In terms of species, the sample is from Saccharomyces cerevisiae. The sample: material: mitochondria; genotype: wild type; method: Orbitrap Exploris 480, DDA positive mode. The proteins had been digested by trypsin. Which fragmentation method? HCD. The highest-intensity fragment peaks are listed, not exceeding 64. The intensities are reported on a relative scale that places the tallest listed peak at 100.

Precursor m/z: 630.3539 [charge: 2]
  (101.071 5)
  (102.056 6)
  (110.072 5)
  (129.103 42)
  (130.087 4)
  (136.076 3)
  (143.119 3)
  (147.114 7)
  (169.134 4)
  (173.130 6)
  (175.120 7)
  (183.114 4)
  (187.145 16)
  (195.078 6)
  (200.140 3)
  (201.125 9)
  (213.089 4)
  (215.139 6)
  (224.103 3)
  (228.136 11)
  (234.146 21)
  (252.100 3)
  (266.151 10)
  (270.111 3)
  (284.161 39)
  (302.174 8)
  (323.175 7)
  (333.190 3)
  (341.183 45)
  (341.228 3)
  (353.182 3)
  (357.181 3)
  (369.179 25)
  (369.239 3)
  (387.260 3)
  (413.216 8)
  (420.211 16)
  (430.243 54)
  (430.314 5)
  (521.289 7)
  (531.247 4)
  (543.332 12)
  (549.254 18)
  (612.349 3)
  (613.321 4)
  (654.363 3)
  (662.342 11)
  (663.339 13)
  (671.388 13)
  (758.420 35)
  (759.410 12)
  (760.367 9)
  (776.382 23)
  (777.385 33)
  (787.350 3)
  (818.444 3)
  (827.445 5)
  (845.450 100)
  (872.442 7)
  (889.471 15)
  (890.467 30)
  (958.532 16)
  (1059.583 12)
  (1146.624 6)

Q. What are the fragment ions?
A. [(175.120, "y1+ +R"), (333.190, "y3+ +GT"), (430.243, "y4+ +P"), (543.332, "y5+ +I"), (671.388, "y6+ +Q"), (758.420, "y7+ +S"), (845.450, "y8+ +S"), (958.532, "y9+ +I"), (1059.583, "y10+ +T"), (1146.624, "y11+ +S"), (201.125, "b2+ +LS"), (302.174, "b3+ +T"), (413.216, "y4-NH3+"), (654.363, "y6-NH3+"), (827.445, "y8-H2O+"), (521.289, "y10-H2O++"), (183.114, "b2-H2O+"), (284.161, "b3-H2O+"), (173.130, "a2+"), (187.145, "internal TI-CO"), (215.139, "internal TI"), (101.071, "immonium Q")]

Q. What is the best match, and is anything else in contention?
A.
* LSTISSQIPGTR (prob. 99%)

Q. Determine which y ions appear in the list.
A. y1, y3, y4, y5, y6, y7, y8, y9, y10 and y11.

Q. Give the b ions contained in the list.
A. b2 and b3.

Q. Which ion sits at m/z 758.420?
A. The peak at m/z 758.420 is the ion y7+, which here means the last 7 residues (SQIPGTR), charge 1+.

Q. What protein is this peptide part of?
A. Mitochondrial-processing peptidase subunit beta (MAS1, P10507), residues 16 to 27.